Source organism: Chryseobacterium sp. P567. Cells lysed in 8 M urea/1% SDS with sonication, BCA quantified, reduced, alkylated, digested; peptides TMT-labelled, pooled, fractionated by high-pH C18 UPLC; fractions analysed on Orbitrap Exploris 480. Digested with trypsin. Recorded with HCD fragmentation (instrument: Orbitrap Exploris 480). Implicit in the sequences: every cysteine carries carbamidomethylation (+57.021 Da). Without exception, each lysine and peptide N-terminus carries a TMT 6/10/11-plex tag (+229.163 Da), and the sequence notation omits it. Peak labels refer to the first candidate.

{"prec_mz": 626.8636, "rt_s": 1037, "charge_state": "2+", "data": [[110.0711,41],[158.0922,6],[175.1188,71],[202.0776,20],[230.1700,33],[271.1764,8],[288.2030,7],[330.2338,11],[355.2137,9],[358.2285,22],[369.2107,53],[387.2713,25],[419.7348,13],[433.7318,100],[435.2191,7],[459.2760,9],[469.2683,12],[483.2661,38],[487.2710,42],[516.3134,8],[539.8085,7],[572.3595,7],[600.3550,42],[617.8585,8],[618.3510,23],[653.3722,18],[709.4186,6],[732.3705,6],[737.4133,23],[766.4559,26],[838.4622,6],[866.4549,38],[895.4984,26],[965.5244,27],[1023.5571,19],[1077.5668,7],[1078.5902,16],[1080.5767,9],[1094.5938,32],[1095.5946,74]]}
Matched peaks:
175.1188: y1
288.2030: y2
387.2713: y3
516.3134: y4
653.3722: y5
766.4559: y6
895.4984: y7
358.2285: b1
487.2710: b2
600.3550: b3
737.4133: b4
369.2107: b4(2+)
866.4549: b5
433.7318: b5(2+)
965.5244: b6
483.2661: b6(2+)
539.8085: b7(2+)
158.0922: y1-NH3
271.1764: y2-NH3
330.2338: a1
459.2760: a2
572.3595: a3
709.4186: a4
838.4622: a5
617.8585: p-H2O(2+)
618.3510: p-NH3(2+)
110.0711: imm(H)
230.1700: tag ion
Plausible peptides:
  QEIHEVIR [99%]
Modifications: only the fixed ones
Formula: C52[13C]4H94N15[15N]O16
Precursor mass error: -0.9 ppm
Matched intensity: 76%
Precursor neutral mass: 1251.713 Da